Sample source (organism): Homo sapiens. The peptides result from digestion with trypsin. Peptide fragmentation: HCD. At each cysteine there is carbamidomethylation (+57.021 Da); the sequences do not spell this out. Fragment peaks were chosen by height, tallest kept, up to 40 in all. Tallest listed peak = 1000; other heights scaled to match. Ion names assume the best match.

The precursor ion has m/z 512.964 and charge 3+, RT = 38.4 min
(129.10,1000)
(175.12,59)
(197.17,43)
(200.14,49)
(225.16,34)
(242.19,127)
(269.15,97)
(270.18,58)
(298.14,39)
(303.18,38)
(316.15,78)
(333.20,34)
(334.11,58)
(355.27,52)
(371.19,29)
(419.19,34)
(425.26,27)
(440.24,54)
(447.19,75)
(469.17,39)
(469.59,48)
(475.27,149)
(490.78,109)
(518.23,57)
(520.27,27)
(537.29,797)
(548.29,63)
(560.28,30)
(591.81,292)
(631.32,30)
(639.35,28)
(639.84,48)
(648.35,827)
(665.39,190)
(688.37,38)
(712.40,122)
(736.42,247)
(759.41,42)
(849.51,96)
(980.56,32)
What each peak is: 175.12 -> y1, 200.14 -> int(AK), 225.16 -> b2-NH3, 242.19 -> b2, 269.15 -> y4^2+, 298.14 -> int(LSD-H2O), 303.18 -> y2, 316.15 -> int(LSD), 333.20 -> y5^2+, 334.11 -> int(SDM), 355.27 -> b3, 425.26 -> y7^2+, 440.24 -> y3, 447.19 -> int(LSDM), 475.27 -> y12^3+, 490.78 -> y8^2+, 520.27 -> y4-NH3, 537.29 -> y4, 548.29 -> y9^2+, 591.81 -> y10^2+, 639.35 -> y11-H2O^2+, 639.84 -> y11-NH3^2+, 648.35 -> y11^2+, 665.39 -> y5, 688.37 -> b6, 712.40 -> y12^2+, 736.42 -> y6, 849.51 -> y7, 980.56 -> y8
Top hit: LKLSDMLAKPHQR
Match probability: 99%
Monoisotopic mass: 1535.8606 Da; Intensity explained: 73%; Taxon: Homo sapiens; Neutral mass: 1535.870 Da; Order not fixed by the main ion series: none